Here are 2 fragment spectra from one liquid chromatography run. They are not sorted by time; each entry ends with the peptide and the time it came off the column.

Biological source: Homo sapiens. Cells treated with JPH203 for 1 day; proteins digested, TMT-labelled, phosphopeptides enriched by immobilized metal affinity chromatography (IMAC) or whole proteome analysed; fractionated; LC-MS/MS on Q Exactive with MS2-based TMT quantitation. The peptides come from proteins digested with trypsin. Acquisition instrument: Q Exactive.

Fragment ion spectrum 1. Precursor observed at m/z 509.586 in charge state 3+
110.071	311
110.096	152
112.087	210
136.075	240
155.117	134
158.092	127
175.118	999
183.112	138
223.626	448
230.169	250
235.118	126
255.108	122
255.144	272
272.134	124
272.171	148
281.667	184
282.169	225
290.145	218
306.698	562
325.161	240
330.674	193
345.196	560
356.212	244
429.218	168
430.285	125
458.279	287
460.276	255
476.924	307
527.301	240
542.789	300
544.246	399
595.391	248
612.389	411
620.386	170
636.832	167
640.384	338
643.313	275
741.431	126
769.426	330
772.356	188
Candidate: (tmt)-DLS(ph)LEVDRDR
Estimated confidence: 99%
Next best: -
Peak labels:
110.071	311	unassigned
110.096	152	unassigned
112.087	210	Imm-R-NH3
136.075	240	unassigned
155.117	134	unassigned
158.092	127	y1-NH3
175.118	999	y1
183.112	138	unassigned
223.626	448	y3++
230.169	250	tag ion
235.118	126	unassigned
255.108	122	unassigned
255.144	272	unassigned
272.134	124	y2-H2O
272.171	148	unassigned
281.667	184	unassigned
282.169	225	unassigned
290.145	218	y2
306.698	562	unassigned
325.161	240	unassigned
330.674	193	y5++
345.196	560	b1
356.212	244	unassigned
429.218	168	y3-NH3
430.285	125	a2
458.279	287	b2
460.276	255	unassigned
476.924	307	parent-H3PO4+++
527.301	240	b3-H3PO4
542.789	300	y9-H3PO4++
544.246	399	y4-NH3
595.391	248	unassigned
612.389	411	unassigned
620.386	170	unassigned
636.832	167	unassigned
640.384	338	b4-H3PO4
643.313	275	y5-NH3
741.431	126	unassigned
769.426	330	b5-H3PO4
772.356	188	y6-NH3
Recorded at 56.5 min

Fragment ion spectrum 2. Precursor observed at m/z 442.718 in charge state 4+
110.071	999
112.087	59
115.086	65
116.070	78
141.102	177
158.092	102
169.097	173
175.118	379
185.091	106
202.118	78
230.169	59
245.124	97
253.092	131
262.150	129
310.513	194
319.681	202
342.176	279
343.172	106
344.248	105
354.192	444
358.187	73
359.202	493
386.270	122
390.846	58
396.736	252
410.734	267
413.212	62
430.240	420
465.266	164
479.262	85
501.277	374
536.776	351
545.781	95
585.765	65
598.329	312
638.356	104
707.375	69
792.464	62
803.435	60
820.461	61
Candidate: (tmt)-RHDS(ph)LHDPAAPSR
Estimated confidence: 99%
Next best: -
Peak labels:
110.071	999	Imm-H
112.087	59	Imm-R-NH3
115.086	65	unassigned
116.070	78	unassigned
141.102	177	int(PA-CO)
158.092	102	y1-NH3
169.097	173	int(PA)
175.118	379	y1
185.091	106	int(PS)
202.118	78	unassigned
230.169	59	tag ion
245.124	97	y2-NH3
253.092	131	int(HD)
262.150	129	y2
310.513	194	unassigned
319.681	202	b3++
342.176	279	y3-NH3
343.172	106	unassigned
344.248	105	unassigned
354.192	444	b4-H3PO4++
358.187	73	unassigned
359.202	493	y3
386.270	122	b1
390.846	58	b7+++
396.736	252	unassigned
410.734	267	b5-H3PO4++
413.212	62	y4-NH3
430.240	420	y4
465.266	164	unassigned
479.262	85	b6-H3PO4++
501.277	374	y5
536.776	351	b7-H3PO4++
545.781	95	unassigned
585.765	65	b7++
598.329	312	y6
638.356	104	b3
707.375	69	b4-H3PO4
792.464	62	unassigned
803.435	60	unassigned
820.461	61	b5-H3PO4
Recorded at 30.4 min